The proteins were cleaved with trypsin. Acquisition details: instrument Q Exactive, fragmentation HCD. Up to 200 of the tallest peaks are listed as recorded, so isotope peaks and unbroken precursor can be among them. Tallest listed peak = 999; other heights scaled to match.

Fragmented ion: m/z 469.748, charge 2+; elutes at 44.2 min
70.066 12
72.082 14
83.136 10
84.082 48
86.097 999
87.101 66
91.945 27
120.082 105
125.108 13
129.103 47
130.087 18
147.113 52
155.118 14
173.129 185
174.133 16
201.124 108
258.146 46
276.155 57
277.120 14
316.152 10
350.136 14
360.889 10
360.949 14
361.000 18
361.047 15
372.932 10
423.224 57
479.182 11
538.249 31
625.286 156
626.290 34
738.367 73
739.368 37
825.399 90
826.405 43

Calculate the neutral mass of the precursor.
937.481 Da, i.e. (m/z − 1.00728) × 2.

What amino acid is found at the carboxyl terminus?
Lysine (K)

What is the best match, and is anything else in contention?
LSISDFEK
Confidence: 99%

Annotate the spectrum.
147.11 (y1), 276.16 (y2), 423.22 (y3), 538.25 (y4), 625.29 (y5), 738.37 (y6), 825.40 (y7), 201.12 (b2), 129.10 (y1-H2O), 130.09 (y1-NH3), 258.15 (y2-H2O), 173.13 (a2), 277.12 (FE internal), 316.15 (ISD internal), 350.14 (SDF internal), 84.08 (immonium K-NH3), 86.10 (immonium L/I), 120.08 (immonium F), 87.10 (immonium L/I 13C), 174.13 (a2 13C), 626.29 (y5 13C), 739.37 (y6 13C), 826.41 (y7 13C)

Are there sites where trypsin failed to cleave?
No.

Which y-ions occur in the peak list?
y1, y2, y3, y4, y5, y6 and y7.

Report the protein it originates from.
Calcium-binding mitochondrial carrier protein (mcfO, Q54RB9), residues 367 to 374.

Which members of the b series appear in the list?
b2.